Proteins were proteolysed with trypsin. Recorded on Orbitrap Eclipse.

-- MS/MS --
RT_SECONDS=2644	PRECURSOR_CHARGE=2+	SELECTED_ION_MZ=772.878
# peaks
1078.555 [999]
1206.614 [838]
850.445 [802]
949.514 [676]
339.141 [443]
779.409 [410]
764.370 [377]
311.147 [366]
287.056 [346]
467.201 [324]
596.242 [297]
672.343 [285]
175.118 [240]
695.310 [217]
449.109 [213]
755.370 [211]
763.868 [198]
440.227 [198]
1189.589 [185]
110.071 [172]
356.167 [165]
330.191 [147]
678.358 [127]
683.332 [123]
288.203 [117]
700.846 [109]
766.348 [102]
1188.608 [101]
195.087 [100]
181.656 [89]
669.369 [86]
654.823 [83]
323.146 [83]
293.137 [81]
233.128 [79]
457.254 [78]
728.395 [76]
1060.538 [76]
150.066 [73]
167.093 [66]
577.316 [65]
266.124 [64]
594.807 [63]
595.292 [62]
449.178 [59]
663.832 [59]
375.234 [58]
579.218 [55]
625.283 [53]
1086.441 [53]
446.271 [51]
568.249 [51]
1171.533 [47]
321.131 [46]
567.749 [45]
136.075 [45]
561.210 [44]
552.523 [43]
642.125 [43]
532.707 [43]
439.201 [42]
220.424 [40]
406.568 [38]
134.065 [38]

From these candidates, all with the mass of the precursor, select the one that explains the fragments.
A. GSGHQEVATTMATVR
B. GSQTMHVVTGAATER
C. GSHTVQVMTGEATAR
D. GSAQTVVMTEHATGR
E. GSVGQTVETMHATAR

Selected: A, GSGHQEVATTMATVR.

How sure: confident
Fragment assignments: {"175.118": "y1", "375.234": "y3", "446.271": "y4", "577.316": "y5", "678.358": "y6", "779.409": "y7", "850.445": "y8", "949.514": "y9", "1078.555": "y10", "1206.614": "y11", "672.343": "y12 2+", "700.846": "y13 2+", "339.141": "b4", "467.201": "b5", "596.242": "b6", "695.310": "b7", "766.348": "b8", "1060.538": "y10-H2O", "1188.608": "y11-H2O", "1189.589": "y11-NH3", "594.807": "y11-H2O 2+", "595.292": "y11-NH3 2+", "663.832": "y12-NH3 2+", "321.131": "b4-H2O", "579.218": "b6-NH3", "311.147": "a4", "568.249": "a6", "763.868": "prec-H2O 2+", "764.370": "prec-NH3 2+", "167.093": "GH-CO internal", "195.087": "GH internal", "266.124": "HQ internal", "323.146": "GHQ internal", "110.071": "Imm-H"}